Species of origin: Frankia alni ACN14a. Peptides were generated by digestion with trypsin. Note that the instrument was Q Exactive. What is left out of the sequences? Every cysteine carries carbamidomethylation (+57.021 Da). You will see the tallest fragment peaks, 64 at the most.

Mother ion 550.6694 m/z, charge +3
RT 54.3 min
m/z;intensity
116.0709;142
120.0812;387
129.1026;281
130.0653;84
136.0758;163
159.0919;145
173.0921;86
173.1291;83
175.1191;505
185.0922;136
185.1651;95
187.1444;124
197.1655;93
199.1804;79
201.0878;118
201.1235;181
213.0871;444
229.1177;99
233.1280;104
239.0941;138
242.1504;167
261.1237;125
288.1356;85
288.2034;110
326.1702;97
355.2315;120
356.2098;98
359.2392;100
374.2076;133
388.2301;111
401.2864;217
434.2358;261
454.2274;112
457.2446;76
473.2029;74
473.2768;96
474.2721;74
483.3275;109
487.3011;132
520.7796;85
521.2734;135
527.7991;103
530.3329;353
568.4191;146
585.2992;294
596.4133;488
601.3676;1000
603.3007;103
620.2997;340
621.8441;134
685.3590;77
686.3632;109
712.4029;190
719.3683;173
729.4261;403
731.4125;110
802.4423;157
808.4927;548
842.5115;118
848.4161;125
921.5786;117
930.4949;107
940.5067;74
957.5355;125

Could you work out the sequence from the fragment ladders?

Neutral mass 1648.986 Da (precursor m/z 550.6694, 3+).

From the C-terminus, the y series, with water plus one proton (19.018) as its origin:
y1 175.1191: +156.1013 = R
y2 288.2034: +113.0843 = L/I
y3 401.2864: +113.0830 = L/I
y4 530.3329: +129.0465 = E
y5 601.3676: +71.0347 = A
y6 729.4261: +128.0585 = Q
y7 842.5115: +113.0854 = L/I
y8 957.5355: +115.0240 = D
Step from the last y ion to MH+: 692.46 = a gap, left open

b series, reading in from the N-terminus, initial value a proton (1.007):
b(n) 483.3275: +482.3202 = a gap, left open
b(n) 596.4133: +113.0858 = L/I
b(n) 808.4927: +212.0794 = a gap consistent with D + P
b(n) 921.5786: +113.0859 = L/I

Across the two ladders, b 596.4133 to the complement of y 957.5355: 97.05 = P

Result: {482.3202}LPDLQAELLR, incomplete where a mass is shown. L is written for L/I.

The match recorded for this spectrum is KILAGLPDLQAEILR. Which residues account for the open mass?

- KILAG: calculated 482.322, observed 482.3202
Calculated mass 1648.988 Da; observed 1648.986 Da.

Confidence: very strong, 99%
Ion assignments: y5 (601.3676); b8 (808.4927); y1 (175.1191); b6 (596.4133); y6 (729.4261); y4 (530.3329); y3 (401.2864); y6-NH3 (712.4029); int LAG (242.1504); a6 (568.4191); y8 (957.5355); int ILAG (355.2315); y7 (842.5115); b9 (921.5786); int PDLQ (454.2274); y2 (288.2034); b5 (483.3275); y9++ (527.7991); y6-H2O++ (356.2098); int LPD (326.1702); y8-NH3 (940.5067)